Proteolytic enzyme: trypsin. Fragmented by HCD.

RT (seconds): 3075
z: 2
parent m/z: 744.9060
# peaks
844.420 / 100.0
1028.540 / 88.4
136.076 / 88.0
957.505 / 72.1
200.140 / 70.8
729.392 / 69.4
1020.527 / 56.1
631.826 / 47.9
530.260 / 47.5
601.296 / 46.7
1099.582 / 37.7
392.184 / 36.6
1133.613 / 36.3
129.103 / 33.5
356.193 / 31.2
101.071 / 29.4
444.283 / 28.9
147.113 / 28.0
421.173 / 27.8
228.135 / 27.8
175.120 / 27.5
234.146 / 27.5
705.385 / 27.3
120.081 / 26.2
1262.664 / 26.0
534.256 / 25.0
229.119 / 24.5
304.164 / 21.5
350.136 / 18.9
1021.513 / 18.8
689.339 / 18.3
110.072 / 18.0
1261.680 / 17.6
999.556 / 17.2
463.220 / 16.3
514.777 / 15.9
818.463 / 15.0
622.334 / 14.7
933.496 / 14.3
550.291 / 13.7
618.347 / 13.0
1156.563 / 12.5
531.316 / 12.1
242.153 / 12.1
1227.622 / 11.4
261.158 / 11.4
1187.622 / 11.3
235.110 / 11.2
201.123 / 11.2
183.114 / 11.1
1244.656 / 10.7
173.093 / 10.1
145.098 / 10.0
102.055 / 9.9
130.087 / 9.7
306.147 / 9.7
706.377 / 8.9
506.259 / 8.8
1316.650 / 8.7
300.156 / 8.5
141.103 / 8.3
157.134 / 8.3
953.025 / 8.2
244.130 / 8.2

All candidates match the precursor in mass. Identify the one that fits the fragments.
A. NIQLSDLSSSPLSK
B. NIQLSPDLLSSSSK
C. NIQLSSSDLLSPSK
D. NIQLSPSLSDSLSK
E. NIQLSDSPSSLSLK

The answer is A. Matched b and y ions by option: 13 for A, 8 for B, 9 for C, 8 for D and 8 for E.

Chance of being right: 0.90
Peak labels:
147.113 y1
234.146 y2
444.283 y4
531.316 y5
618.347 y6
705.385 y7
818.463 y8
933.496 y9
1020.527 y10
1133.613 y11
1261.680 y12
228.135 b2
356.193 b3
129.103 y1-H2O
130.087 y1-NH3
1244.656 y12-NH3
622.334 y12-H2O²⁺
200.140 a2
101.071 immonium Q